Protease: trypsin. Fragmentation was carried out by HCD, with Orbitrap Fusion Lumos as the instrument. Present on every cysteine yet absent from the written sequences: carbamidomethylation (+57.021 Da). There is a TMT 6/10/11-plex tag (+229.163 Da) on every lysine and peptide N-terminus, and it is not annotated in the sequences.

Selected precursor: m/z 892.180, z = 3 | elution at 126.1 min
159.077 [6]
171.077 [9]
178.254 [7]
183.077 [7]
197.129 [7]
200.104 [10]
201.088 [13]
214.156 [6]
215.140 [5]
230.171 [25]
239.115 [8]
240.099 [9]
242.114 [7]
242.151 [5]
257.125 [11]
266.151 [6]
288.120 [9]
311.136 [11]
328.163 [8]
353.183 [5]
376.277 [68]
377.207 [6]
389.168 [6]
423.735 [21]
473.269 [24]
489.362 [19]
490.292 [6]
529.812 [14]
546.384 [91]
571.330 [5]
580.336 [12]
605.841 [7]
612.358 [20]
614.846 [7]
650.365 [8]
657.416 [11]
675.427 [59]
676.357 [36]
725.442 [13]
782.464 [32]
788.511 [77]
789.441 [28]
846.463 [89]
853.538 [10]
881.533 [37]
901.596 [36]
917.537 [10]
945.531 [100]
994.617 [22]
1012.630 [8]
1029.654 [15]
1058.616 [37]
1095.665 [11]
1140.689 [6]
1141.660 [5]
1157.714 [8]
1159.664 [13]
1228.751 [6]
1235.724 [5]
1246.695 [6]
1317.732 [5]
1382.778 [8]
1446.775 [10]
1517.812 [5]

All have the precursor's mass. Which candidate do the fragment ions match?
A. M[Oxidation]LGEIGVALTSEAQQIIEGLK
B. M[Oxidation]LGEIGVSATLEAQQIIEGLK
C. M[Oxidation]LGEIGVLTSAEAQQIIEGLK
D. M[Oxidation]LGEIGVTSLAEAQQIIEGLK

Answer: C
Count the b and y ions that match: 18 for A, 18 for B, 21 for C and 19 for D.

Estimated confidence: 0.99
Labelled peaks:
- SA internal, 159.077
- AE-18 internal, 183.077
- LT-18 internal, 197.129
- AQ internal, 200.104
- AE internal, 201.088
- QI-28 internal, 214.156
- LT internal, 215.140
- cleaved tag, 230.171
- QI internal, 242.151
- QQ internal, 257.125
- SAE internal, 288.120
- AQQ internal, 328.163
- y1, 376.277
- b1, 377.207
- TSAE internal, 389.168
- y2, 489.362
- b2, 490.292
- y3, 546.384
- b4-64, 612.358
- y4-18, 657.416
- y4, 675.427
- b4, 676.357
- b5-64, 725.442
- b6-64, 782.464
- y5, 788.511
- b5, 789.441
- b6, 846.463
- b7-64, 881.533
- y6, 901.596
- a7, 917.537
- b7, 945.531
- b8-64, 994.617
- y7-17, 1012.630
- y7, 1029.654
- b8, 1058.616
- b9-64, 1095.665
- y8-17, 1140.689
- b9-18, 1141.660
- y8, 1157.714
- b9, 1159.664
- y9, 1228.751
- b10, 1246.695
- b11, 1317.732
- b12-64, 1382.778
- b12, 1446.775
- b13, 1517.812